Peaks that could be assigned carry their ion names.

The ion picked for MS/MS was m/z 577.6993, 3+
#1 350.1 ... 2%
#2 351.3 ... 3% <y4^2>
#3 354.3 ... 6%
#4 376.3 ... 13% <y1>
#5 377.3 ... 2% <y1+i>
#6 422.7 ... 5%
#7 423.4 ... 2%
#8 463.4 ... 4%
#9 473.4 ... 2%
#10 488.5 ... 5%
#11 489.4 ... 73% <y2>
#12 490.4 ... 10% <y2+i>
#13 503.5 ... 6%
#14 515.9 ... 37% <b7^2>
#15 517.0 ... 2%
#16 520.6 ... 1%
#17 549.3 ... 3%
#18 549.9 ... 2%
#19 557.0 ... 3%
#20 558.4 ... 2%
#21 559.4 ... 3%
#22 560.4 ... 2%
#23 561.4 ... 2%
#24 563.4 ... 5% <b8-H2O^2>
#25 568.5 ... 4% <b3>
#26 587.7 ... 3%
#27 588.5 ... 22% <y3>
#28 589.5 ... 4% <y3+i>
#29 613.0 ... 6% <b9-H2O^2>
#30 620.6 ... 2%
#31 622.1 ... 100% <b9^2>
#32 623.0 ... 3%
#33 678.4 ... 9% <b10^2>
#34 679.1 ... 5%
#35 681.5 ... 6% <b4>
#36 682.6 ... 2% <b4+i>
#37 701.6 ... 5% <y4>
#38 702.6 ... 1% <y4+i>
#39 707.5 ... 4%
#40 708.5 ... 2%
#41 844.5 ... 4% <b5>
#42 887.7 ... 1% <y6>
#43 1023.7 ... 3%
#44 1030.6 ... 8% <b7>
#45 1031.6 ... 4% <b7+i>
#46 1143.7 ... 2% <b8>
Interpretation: [TMT6plex]-LPQIYN[Deamidated]ALVIK[TMT6plex] (fairly high, 95%)
PTMs: a TMT 6/10/11-plex tag on the N-terminus, deamidation on N6 and a TMT 6/10/11-plex tag on K11
Molecular formula: C77[13C]8H141N15[15N]2O20
Cleavages seen: 7 of 10
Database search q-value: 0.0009

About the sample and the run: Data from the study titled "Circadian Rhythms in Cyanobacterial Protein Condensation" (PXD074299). Source species: Synechococcus elongatus PCC 7942 = FACHB-805. Sample conditions: strain: PCC 7942; time: dusk; extract: insoluble pellet fraction. Protein cleavage by trypsin. Instrument: Orbitrap Fusion Lumos (fragmentation by CID). Fragment tolerance: 0.5 m/z.